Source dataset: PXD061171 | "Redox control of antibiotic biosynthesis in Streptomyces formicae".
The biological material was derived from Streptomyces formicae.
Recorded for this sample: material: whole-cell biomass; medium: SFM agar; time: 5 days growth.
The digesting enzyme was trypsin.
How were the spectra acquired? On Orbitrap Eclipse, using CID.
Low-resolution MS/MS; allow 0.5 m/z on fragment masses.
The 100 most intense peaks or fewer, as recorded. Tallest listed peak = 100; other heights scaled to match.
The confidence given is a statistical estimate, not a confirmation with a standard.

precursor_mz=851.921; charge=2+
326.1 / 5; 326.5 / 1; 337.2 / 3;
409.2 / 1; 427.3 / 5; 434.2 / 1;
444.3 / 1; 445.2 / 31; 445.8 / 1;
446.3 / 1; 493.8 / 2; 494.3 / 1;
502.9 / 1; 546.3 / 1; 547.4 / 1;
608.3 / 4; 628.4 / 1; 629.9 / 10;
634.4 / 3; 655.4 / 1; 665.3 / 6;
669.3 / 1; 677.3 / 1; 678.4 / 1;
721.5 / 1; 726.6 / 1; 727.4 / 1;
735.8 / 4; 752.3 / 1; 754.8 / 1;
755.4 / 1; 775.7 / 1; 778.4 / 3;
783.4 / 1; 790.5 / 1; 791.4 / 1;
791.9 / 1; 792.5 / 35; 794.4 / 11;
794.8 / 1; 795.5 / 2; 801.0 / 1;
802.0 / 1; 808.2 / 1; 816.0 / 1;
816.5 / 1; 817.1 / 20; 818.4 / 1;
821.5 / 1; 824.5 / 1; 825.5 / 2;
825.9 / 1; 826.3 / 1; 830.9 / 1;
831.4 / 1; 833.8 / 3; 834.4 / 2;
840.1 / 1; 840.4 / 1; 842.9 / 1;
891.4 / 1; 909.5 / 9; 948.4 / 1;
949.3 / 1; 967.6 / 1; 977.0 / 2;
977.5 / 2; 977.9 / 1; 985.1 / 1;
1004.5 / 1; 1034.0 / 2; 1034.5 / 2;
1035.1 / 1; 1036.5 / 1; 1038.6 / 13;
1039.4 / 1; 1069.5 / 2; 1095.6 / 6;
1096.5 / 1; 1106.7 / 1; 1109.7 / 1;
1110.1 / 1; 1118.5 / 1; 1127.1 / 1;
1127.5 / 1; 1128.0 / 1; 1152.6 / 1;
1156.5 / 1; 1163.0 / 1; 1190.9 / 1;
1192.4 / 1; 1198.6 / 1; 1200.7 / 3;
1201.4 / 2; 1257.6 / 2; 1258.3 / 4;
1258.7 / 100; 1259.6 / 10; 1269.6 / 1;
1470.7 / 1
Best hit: [TMTpro]-ELSC[Carbamidomethyl]PFGYPDLT
Match probability: 0.99
Modifications: a TMTpro tag on the N-terminus and carbamidomethylation on C4; Molecular formula: C71[13C]7H116N14[15N]2O24S; Calculated monoisotopic mass: 1701.8245 Da; Intensity explained: 54%; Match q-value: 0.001; From protein: Methyltransferase (KY5_6657, A0A291QJQ8); Protein positions: 194-205; Organism: Streptomyces formicae; Peptide ends: one end was not made by the enzyme; Order not shown by the fragments: E1-S3, P5-F6, P9-T12
Fragment assignments: 427.3 y4-H2O | 445.2 y4 | 608.3 y5 | 634.4 b3 | 665.3 y6 | 794.4 b4 or y7-H2O | 909.5 y8 | 1038.6 b6 | 1039.4 b6 isotope | 1069.5 y9 | 1095.6 b7 | 1096.5 b7 isotope | 1258.7 b8 | 1259.6 b8 isotope